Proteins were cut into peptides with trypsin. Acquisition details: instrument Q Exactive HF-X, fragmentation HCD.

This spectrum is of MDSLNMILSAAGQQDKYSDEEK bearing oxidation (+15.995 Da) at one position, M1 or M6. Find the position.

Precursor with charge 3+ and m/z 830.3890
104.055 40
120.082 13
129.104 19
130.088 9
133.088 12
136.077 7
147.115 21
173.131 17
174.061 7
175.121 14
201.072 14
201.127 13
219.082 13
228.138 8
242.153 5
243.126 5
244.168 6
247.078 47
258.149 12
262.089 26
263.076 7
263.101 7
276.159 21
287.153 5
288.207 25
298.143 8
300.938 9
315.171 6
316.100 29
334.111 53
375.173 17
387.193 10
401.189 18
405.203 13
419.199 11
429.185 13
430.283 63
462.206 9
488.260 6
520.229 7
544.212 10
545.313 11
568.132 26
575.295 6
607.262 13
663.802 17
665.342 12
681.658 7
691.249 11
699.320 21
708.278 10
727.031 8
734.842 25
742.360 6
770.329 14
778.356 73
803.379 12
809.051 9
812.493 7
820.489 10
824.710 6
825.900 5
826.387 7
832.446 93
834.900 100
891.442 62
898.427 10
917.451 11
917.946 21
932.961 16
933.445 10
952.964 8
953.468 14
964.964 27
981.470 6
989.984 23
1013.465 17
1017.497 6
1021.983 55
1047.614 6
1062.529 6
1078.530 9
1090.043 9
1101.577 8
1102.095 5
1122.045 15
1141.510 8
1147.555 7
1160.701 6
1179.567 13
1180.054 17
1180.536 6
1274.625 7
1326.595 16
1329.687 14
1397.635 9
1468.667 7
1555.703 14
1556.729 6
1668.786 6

Take b2+ at 247.078, b3+ at 334.111 and y18++ at 1021.983: this evidence fits M6 and not M1. The modification is located at M6, i.e. MDSLNM[Oxidation]ILSAAGQQDKYSDEEK.

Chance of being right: 99%
Peak identities:
- 834.900: y15++
- 778.356: y14++
- 891.442: y16++
- 1021.983: y18++
- 334.111: b3+
- 247.078: b2+
- 104.055: imm. M
- 316.100: b3-H2O+
- 964.964: y17++
- 262.089: int. NM[Oxidation]
- 734.842: y13++
- 989.984: y18-CH4SO++
- 699.320: y12++
- 276.159: y2+
- 147.115: y1+
- 129.104: y1-H2O+
- 375.173: int. LNM[Oxidation]
- 1013.465: y18-NH3++
- 173.131: int. SL-CO
- 663.802: y11++
- 1326.595: y11+
- 932.961: y17-CH4SO++
- 1122.045: y20++
- 770.329: y6+
- 1555.703: y14+
- 219.082: a2+
- 405.203: y3+
- 429.185: b4-H2O+
- 1179.567: y21++
- 201.127: int. SL
- 607.262: y5+
- 258.149: y2-H2O+
- 691.249: b6-NH3+
- 898.427: y7+
- 387.193: y3-H2O+
- 544.212: b5-NH3+
- 708.278: b6+
- 1397.635: y12+
- 1090.043: y20-CH4SO++
- 1078.530: y19++
- 462.206: int. SLNM[Oxidation]
- 130.088: y1-NH3+
- 809.051: p-CH4SO+++
- 1141.510: y9+
- 228.138: int. LN
- 520.229: y4+
- 1147.555: y21-CH4SO++
- 1468.667: y13+
- 826.387: y15-NH3++
- 136.077: imm. Y
- 315.171: int. SLN
- 488.260: int. LNM[Oxidation]I
- 1668.786: y15+
- 824.710: p-NH3+++
- 825.900: y15-H2O++